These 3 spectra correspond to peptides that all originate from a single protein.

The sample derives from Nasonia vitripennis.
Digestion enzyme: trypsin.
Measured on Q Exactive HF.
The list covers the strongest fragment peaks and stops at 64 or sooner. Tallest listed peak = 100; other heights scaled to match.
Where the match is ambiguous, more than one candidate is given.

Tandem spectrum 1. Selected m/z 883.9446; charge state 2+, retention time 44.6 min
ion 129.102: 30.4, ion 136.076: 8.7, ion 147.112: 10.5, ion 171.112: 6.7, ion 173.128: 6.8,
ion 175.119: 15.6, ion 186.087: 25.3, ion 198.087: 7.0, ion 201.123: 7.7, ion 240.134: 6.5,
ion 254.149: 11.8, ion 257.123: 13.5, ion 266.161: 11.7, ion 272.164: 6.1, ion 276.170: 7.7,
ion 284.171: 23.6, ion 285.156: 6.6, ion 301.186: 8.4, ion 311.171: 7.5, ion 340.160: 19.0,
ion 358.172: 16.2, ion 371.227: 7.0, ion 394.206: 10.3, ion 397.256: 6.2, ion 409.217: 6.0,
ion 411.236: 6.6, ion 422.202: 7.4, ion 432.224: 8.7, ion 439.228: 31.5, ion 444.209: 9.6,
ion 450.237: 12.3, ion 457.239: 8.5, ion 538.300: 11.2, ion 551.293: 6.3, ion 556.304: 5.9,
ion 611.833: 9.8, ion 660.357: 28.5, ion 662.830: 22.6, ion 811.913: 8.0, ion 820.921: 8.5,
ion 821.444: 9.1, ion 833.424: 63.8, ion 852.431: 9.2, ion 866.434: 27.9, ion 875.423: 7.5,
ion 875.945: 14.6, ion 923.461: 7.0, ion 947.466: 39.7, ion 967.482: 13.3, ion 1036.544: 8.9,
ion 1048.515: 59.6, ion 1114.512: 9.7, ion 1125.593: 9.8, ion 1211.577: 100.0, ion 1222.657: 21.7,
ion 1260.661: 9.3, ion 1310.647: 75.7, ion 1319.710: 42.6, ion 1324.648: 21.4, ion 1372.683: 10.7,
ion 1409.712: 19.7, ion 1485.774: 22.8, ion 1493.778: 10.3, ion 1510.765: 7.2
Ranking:
1. GQATVVYTNPNAAAYAR | 0.99
Peaks accounted for:
  136.076 Imm-Y
  173.128 int. TV-28
  175.119 y1
  186.087 b2
  201.123 int. TV
  257.123 b3
  340.160 b4-18
  358.172 b4
  371.227 int. ATVV
  409.217 y3
  439.228 b5-18
  457.239 b5
  538.300 b6-18
  551.293 y5
  556.304 b6
  833.424 y8
  875.423 precursor-17^2
  947.466 y9
  1048.515 y10
  1211.577 y11
  1310.647 y12
  1409.712 y13
  1510.765 y14

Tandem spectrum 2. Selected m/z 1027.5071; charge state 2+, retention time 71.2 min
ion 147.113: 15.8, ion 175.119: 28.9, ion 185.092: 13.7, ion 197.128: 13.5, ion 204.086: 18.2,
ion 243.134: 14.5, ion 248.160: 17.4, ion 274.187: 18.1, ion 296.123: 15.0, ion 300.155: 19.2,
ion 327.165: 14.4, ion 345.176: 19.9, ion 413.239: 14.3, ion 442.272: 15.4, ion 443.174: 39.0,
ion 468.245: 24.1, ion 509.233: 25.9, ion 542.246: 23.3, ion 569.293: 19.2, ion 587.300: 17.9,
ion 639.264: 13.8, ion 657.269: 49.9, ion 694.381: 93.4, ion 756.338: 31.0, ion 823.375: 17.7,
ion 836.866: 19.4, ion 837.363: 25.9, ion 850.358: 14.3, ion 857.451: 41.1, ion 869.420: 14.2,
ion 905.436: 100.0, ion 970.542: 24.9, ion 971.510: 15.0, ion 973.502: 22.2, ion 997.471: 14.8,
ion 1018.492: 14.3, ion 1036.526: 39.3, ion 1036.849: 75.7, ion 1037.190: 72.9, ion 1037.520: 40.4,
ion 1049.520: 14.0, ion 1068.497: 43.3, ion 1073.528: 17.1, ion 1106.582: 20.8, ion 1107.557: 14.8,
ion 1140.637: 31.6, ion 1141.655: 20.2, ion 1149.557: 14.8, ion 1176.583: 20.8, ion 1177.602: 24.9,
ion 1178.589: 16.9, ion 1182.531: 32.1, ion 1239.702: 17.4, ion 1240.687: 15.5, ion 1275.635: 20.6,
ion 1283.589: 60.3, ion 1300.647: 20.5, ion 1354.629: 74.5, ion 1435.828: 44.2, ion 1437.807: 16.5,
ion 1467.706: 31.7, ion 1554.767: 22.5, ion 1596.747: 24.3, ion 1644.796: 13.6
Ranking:
1. SSIGLEIATNYPNPEGYTK | 0.99
Peaks accounted for:
  147.113 y1
  248.160 y2
  300.155 int. GLE
  327.165 b4-18
  345.176 b4
  413.239 int. IGLE
  468.245 y4
  569.293 b6-18
  587.300 b6
  905.436 y8
  1018.492 precursor-18^2
  1068.497 y9
  1182.531 y10
  1283.589 y11
  1354.629 y12
  1467.706 y13
  1596.747 y14

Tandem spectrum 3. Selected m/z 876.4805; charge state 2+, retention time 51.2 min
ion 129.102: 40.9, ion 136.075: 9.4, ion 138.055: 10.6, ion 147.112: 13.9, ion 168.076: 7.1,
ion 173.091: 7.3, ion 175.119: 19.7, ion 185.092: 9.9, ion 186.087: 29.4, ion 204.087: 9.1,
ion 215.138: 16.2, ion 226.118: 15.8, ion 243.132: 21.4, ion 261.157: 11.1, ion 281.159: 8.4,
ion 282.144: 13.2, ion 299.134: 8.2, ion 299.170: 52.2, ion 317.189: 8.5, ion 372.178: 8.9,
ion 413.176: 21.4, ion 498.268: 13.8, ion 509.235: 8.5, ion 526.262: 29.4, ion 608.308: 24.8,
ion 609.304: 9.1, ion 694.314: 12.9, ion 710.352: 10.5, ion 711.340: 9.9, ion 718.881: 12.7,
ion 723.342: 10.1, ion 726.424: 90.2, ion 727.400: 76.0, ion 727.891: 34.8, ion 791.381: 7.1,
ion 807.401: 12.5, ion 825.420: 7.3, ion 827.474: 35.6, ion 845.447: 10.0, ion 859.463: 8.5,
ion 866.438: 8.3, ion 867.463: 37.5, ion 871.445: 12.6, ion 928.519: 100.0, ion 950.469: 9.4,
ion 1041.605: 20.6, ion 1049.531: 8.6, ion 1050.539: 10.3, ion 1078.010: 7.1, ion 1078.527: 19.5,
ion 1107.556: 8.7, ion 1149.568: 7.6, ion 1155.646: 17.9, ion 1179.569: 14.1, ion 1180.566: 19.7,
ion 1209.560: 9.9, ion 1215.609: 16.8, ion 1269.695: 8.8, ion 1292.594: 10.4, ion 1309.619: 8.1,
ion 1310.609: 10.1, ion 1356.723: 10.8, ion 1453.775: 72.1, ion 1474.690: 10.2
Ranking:
1. QGIPSNNITTPGGVVAAR | 0.90
Peaks accounted for:
  168.076 b2-18
  175.119 y1
  185.092 int. PS
  186.087 b2
  215.138 int. IT
  281.159 b3-18
  282.144 b3-17
  299.134 int. PSN
  299.170 b3
  317.189 y3
  413.176 int. PSNN
  526.262 int. PSNNI
  694.314 b7-17
  711.340 b7
  718.881 y15-17^2
  726.424 y8
  807.401 b8-17
  827.474 y9
  867.463 precursor-18^2
  928.519 y10
  1041.605 y11
  1155.646 y12
  1269.695 y13
  1356.723 y14
  1453.775 y15

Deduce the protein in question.
RRM domain-containing protein (A0A7M7T9M4).

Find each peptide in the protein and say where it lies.
SSIGLEIATNYPNPEGYTK (227-245), GQATVVYTNPNAAAYAR (285-301), QGIPSNNITTPGGVVAAR (333-350).

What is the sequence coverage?
Coverage: 54 of 489 residues, 11%.